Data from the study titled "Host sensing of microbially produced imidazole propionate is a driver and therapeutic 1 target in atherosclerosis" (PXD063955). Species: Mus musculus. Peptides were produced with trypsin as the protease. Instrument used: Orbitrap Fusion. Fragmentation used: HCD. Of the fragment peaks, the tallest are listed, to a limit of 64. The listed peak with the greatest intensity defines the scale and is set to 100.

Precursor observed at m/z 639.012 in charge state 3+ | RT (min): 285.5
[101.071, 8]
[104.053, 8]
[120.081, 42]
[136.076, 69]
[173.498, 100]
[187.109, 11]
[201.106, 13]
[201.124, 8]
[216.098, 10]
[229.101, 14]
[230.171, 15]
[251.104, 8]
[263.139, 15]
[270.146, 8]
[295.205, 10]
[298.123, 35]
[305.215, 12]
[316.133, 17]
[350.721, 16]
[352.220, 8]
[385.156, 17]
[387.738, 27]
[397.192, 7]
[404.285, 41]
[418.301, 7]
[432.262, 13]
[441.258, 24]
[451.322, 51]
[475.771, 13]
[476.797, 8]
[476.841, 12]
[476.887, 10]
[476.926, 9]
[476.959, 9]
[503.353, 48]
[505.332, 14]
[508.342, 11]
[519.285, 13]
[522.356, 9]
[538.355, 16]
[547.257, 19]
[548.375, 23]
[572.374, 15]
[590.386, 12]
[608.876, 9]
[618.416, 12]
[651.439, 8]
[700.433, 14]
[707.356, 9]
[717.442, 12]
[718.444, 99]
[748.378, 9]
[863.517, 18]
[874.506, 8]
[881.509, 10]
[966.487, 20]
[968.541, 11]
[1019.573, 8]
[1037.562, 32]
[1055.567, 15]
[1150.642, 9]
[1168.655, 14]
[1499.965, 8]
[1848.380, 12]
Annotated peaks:
101.07: Q immonium
104.05: M immonium
136.08: Y immonium
298.12: internal-SPM-18
305.22: intact tag
316.13: internal-SPM
404.29: b1
503.35: b2
547.26: y5
572.37: b3-18
590.39: b3
700.43: b4-18
718.44: b4
881.51: b5
968.54: b6
1037.56: b7-18
1055.57: b7
1150.64: b8-18
1168.66: b8
Peptide candidates:
1. (tmtpro)-VVSQYSSLLSPMSVN [99%]
PTMs: a TMTpro tag on the N-terminus
Molecular formula: C78[13C]7H140N18[15N]2O27S
Bonds covered: 9 of 14
Order taken from the database: L9-S10, P11-N15